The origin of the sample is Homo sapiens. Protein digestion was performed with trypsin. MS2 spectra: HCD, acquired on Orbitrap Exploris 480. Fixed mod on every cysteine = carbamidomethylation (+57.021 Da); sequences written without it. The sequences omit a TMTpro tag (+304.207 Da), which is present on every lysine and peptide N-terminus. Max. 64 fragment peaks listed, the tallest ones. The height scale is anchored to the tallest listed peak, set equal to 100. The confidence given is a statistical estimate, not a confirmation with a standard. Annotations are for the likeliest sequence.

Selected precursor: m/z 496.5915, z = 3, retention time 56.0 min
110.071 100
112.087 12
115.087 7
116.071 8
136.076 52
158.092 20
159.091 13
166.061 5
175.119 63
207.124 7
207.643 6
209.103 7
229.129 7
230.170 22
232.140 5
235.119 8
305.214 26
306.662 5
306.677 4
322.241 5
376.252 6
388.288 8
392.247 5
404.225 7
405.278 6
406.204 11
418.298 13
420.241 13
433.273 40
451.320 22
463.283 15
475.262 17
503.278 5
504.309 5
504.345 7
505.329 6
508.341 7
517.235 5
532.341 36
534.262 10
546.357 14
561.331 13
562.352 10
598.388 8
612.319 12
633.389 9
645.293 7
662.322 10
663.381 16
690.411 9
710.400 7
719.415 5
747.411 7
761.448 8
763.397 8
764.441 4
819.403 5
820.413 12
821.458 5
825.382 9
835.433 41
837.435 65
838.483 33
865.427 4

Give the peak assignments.
175.119 y1, 232.140 y2, 406.204 y4, 534.262 y5, 662.322 y6, 825.382 y7, 433.273 b1, 532.341 b2, 663.381 b3, 158.092 y1-17, 517.235 y5-17, 645.293 y6-17, 405.278 a1, 504.345 a2, 112.087 imm R-17, 136.076 imm Y, 305.214 tag ion

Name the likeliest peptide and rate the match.
QVMYQQSSGR (confidence 0.99)